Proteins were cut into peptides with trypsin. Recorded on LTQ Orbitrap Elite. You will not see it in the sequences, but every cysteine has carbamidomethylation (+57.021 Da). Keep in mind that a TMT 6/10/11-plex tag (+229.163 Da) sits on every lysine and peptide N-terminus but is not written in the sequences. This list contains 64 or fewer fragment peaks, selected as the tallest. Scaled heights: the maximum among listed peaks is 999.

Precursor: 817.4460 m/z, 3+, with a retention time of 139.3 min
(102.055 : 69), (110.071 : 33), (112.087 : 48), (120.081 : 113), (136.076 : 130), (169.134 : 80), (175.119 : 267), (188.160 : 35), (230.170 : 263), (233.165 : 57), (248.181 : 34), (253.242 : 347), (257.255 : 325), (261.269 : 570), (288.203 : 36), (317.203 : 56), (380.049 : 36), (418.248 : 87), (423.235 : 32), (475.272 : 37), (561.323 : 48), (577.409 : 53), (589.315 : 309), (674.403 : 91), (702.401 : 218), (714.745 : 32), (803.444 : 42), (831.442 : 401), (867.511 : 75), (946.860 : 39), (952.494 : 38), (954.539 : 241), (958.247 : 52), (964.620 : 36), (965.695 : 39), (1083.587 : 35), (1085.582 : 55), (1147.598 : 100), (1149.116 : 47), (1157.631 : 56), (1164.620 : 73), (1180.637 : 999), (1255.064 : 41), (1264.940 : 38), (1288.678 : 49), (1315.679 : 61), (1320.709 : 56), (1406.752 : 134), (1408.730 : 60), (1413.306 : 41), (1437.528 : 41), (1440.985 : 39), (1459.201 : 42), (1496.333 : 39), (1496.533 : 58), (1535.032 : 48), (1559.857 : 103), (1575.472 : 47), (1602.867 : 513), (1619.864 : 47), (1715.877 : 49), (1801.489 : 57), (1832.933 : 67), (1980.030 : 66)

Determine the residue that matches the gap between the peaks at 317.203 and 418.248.
The distance between the peaks is 101.045, which fits the residue mass of threonine (T), 101.048.

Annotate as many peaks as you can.
102.06 -> immonium E; 112.09 -> immonium R-NH3; 120.08 -> immonium F; 136.08 -> immonium Y; 175.12 -> y1; 230.17 -> intact tag; 288.20 -> y2; 317.20 -> b1; 418.25 -> b2; 475.27 -> b3; 561.32 -> a4; 589.32 -> b4; 674.40 -> a5; 702.40 -> b5; 803.44 -> a6; 831.44 -> b6; 867.51 -> y7; 954.54 -> y8; 1083.59 -> y9; 1180.64 -> y10; 1406.75 -> y12-NH3; 1602.87 -> y14-NH3

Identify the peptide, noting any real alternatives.
STGNIEPVSRPESGVYLFIR
ID confidence: very high

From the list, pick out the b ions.
b1, b2, b3, b4, b5 and b6.

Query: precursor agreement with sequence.
With a calculated m/z of 817.4462, the error comes to -0.3 ppm.

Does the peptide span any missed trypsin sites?
None were missed.